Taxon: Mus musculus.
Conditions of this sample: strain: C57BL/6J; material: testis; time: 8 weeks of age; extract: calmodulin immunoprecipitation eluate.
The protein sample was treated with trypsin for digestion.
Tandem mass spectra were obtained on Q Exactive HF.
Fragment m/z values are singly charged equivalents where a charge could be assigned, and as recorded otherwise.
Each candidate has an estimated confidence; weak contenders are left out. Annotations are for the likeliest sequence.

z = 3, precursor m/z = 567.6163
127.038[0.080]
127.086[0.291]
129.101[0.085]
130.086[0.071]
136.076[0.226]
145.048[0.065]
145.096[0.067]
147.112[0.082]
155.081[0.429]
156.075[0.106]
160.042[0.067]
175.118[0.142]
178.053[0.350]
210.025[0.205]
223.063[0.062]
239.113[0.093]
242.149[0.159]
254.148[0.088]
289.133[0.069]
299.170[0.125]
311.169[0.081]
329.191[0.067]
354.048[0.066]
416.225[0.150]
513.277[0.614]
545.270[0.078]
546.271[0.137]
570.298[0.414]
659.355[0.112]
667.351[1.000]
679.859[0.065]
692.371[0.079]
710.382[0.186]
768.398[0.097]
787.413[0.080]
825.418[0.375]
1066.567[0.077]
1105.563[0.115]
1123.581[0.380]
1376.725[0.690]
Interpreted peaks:
175.118 → y1 +R
242.149 → b3 +VAA
513.277 → b6 +VDG
Candidate: VAAVDGVPSLEMEMPR (low)
Measured neutral mass: 1699.827 Da